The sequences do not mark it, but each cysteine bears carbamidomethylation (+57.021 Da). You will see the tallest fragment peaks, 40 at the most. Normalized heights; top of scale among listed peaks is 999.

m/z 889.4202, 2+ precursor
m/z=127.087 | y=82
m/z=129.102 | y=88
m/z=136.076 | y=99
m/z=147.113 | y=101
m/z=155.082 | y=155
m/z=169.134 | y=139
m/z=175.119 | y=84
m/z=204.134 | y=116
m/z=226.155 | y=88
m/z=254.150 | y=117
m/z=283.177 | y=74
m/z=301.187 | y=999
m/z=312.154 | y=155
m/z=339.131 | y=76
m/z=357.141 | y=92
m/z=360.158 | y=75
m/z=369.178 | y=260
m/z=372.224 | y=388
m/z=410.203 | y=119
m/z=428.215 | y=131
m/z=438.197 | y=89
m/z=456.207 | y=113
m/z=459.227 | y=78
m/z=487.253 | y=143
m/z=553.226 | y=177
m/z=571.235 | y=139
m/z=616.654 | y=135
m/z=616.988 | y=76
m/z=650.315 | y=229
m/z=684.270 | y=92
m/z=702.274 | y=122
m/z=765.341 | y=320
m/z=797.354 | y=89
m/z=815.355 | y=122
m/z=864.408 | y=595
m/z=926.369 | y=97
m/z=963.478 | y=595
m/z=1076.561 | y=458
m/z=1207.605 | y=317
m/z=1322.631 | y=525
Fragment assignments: y1 147.113 | y2 204.134 | y3 301.187 | y4 372.224 | y5 487.253 | y6 650.315 | y7 765.341 | y8 864.408 | y9 963.478 | y10 1076.561 | y11 1207.605 | y12 1322.631 | b4 357.141 | b5 456.207 | b6 571.235 | b7 702.274 | b8 815.355 | y1-18 129.102 | y3-18 283.177 | b4-18 339.131 | b5-18 438.197 | b6-18 553.226 | b7-18 684.270 | b8-18 797.354 | a5 428.215 | GP-28 internal 127.087 | GP internal 155.082 | GPV internal 254.150 | PVD internal 312.154 | DML internal 360.158 | DGPV internal 369.178 | VDML internal 459.227 | imm(Y) 136.076
Proposed sequence: SDGPVDMLVVDYDAPGK (prob. 0.99)
Mods: none
Molecular formula: C77H120N18O28S
Calculated mass: 1776.8240 Da
Mass error: +1.0 ppm
Share of listed intensity explained: 91%
Cleavages seen: 13 of 16
Neutral mass: 1776.826 Da

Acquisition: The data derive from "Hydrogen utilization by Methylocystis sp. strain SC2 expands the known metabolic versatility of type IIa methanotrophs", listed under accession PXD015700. This one is from Methylocystis hydrogenophila. Recorded for this sample: strain: SC2; material: cells. The peptides come from proteins digested with trypsin. Recorded on Q Exactive.